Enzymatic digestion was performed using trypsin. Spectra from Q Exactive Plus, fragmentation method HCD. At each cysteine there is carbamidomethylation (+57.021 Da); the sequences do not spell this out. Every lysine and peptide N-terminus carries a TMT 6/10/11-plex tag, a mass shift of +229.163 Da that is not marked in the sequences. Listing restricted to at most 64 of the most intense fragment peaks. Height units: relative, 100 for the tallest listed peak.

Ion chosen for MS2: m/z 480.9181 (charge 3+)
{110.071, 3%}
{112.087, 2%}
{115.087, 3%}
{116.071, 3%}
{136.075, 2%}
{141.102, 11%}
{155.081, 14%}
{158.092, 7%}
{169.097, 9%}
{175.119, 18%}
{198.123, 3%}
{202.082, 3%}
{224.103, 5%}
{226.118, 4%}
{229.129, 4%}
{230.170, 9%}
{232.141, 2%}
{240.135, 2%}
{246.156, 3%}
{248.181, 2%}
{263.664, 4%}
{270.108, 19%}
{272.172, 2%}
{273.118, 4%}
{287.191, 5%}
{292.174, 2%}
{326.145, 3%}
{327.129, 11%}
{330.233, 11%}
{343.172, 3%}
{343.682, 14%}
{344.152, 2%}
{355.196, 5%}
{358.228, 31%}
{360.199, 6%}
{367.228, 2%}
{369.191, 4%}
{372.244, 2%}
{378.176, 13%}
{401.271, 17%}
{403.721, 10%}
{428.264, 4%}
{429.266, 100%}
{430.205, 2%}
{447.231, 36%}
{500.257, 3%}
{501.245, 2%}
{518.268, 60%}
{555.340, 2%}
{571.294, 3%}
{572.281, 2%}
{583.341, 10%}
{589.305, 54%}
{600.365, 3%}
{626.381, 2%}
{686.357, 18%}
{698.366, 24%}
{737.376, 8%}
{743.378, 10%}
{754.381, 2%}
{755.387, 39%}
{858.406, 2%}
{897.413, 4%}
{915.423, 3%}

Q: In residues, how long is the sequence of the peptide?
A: Residue count: 14.

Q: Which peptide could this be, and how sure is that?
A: GAAPGDGPAASNAR 99%

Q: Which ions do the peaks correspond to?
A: Imm-R-NH3 (112.087) | AP-CO internal (141.102) | PG internal (155.081) | y1-NH3 (158.092) | AP internal (169.097) | y1 (175.119) | SN internal (202.082) | APG internal (226.118) | y2-NH3 (229.129) | whole tag (230.170) | AAP internal (240.135) | y2 (246.156) | PGD internal (270.108) | ASN internal (273.118) | b1 (287.191) | PGDG internal (327.129) | a2 (330.233) | y3-NH3 (343.172) | y7++ (343.682) | b2 (358.228) | y3 (360.199) | a3 (401.271) | b3 (429.266) | y4-NH3 (430.205) | y4 (447.231) | y5-H2O (500.257) | y5-NH3 (501.245) | y5 (518.268) | y6-H2O (571.294) | y6-NH3 (572.281) | b5 (583.341) | y6 (589.305) | y7 (686.357) | b6 (698.366) | b7-H2O (737.376) | y8 (743.378) | b7 (755.387) | y9 (858.406) | y10-H2O (897.413) | y10 (915.423)

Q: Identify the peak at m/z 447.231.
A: The ion y4 gives the peak at m/z 447.231; it corresponds to the last 4 residues (SNAR), charge 1+.

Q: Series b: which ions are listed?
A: b1, b2, b3, b5, b6 and b7.

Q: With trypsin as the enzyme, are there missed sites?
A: None present.